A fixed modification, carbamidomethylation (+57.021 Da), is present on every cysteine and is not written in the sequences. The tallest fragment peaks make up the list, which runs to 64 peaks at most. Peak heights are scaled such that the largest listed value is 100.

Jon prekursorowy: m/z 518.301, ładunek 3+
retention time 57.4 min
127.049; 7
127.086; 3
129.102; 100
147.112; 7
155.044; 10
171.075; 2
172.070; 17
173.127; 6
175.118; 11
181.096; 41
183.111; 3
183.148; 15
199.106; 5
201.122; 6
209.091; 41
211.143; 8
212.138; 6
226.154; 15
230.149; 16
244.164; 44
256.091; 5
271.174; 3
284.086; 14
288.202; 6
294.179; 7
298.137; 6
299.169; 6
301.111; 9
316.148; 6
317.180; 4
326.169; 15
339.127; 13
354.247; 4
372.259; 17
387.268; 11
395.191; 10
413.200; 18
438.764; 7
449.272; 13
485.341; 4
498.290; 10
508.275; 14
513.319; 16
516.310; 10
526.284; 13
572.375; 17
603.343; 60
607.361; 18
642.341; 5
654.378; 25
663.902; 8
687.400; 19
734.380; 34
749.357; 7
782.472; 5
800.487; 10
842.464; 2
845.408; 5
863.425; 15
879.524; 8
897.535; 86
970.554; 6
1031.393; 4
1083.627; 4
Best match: EPISTKPLDSIKPK (firm, 99%)
Elemental formula: C70H121N17O22
Calculated mass: 1551.8872 Da
Protein's organism: Mytilus edulis
Measured neutral mass: 1551.881 Da
Order not shown by the fragments: E1-P2, S4-T5
Annotation: 147.112: y1, 244.164: y2, 372.259: y3, 485.341: y4, 572.375: y5, 687.400: y6, 800.487: y7, 897.535: y8, 449.272: y8++, 513.319: y9++, 607.361: y11++, 663.902: y12++, 129.102: y1-H2O, 226.154: y2-H2O, 354.247: y3-H2O, 782.472: y7-H2O, 879.524: y8-H2O, 209.091: b2-H2O, 199.106: a2, 298.137: internal-LDS-H2O, 299.169: internal-STK-H2O, 316.148: internal-LDS, 317.180: internal-STK, 326.169: internal-PLD, 413.200: internal-PLDS, 526.284: internal-PLDSI, 654.378: internal-PLDSIK

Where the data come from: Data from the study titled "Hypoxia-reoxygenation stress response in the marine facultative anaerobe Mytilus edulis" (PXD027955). The sample was prepared from Mytilus edulis. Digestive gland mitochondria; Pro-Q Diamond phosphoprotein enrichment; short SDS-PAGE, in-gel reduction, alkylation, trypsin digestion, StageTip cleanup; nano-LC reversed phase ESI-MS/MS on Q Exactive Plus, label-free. The sample: material: digestive gland mitochondria; extract: phosphoprotein enrichment; treatment: normoxic control. The protein sample was treated with trypsin for digestion.